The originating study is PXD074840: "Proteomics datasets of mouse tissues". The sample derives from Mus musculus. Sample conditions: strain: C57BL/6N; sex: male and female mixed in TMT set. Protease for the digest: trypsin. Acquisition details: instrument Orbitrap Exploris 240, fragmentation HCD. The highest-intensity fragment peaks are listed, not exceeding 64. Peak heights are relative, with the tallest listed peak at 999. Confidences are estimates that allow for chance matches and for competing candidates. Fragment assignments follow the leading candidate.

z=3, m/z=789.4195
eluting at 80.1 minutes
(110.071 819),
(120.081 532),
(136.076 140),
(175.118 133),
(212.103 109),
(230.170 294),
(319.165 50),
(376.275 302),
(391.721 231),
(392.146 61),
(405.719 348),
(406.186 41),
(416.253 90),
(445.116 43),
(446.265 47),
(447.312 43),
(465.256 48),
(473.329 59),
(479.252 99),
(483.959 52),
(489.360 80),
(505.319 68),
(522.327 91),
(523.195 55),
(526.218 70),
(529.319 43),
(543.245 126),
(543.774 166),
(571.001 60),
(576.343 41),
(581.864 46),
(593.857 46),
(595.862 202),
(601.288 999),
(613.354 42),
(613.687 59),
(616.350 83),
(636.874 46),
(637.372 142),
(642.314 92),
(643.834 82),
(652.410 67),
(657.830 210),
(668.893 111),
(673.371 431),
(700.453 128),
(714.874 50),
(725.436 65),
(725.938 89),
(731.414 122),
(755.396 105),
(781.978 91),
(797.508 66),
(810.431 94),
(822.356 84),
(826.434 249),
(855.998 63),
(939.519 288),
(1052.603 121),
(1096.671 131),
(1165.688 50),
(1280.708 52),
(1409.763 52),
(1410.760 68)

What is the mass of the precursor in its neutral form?
M = (m/z − 1.00728) × 3 = 2365.237 Da.

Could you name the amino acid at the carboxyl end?
R (arginine).

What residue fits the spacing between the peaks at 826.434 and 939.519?
The spacing comes out at 113.085. That corresponds to leucine or isoleucine (L/I), residue mass 113.084.

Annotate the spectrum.
y1 175.118
y3 406.186
y4 543.245
y5 642.314
y6 755.396
y7 826.434
y8 939.519
y9 1052.603
y10 1165.688
y11 1280.708
y12 1409.763
b3 529.319
b4 616.350
b5 673.371
b6 810.431
b6^2+ 405.719
b7^2+ 479.252
b8^2+ 543.774
b9^2+ 601.288
b10^2+ 657.830
y4-NH3 526.218
FED internal 392.146
immonium H 110.071
immonium F 120.081
cleaved tag 230.170
y12 isotope 1410.760

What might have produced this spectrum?
[TMT6plex]-GELSGHFEDLLLAIVHC[Carbamidomethyl]AR
Assignment confidence: 0.99

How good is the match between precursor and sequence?
The error is -2.1 ppm relative to the theoretical m/z of 789.4211.

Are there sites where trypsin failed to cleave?
No, none.